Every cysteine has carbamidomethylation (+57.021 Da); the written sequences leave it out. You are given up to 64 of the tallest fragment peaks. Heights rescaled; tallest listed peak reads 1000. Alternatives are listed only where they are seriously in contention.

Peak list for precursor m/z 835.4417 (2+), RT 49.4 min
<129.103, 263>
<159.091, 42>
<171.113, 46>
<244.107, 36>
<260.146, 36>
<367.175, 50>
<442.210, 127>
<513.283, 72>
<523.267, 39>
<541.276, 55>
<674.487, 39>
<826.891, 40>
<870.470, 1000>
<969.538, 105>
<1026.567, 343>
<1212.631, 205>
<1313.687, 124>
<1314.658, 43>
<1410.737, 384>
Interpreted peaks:
y7 870.470
y8 +V 969.538
y9 +G 1026.567
y10 +W 1212.631
y11 +T 1313.687
y12 +P 1410.737
b2 +MK 260.146
int WG 244.107
int PTWG 442.210
int KPTW 513.283
int PTWGV 541.276
Imm-W 159.091
Peptide call: MKPTWGVPVEEIQR
Match confidence: good, 90%
Mods: none
Elemental formula: C75H120N20O21S
Monoisotopic mass: 1668.8658 Da
Error: +1.8 ppm
Share of listed intensity explained: 83%
Cleavages seen: 6 of 13
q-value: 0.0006
Source protein: Fructose-1,6-bisphosphate aldolase (fbaA, Q578Z2)
Location: 252-265
Specificity: one end was not made by the enzyme

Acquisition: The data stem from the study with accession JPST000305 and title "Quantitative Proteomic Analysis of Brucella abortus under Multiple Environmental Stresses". The biological material was derived from Brucella abortus. Sample details: strain: 104-M; material: cells. The digesting enzyme was trypsin. Measured on Q Exactive.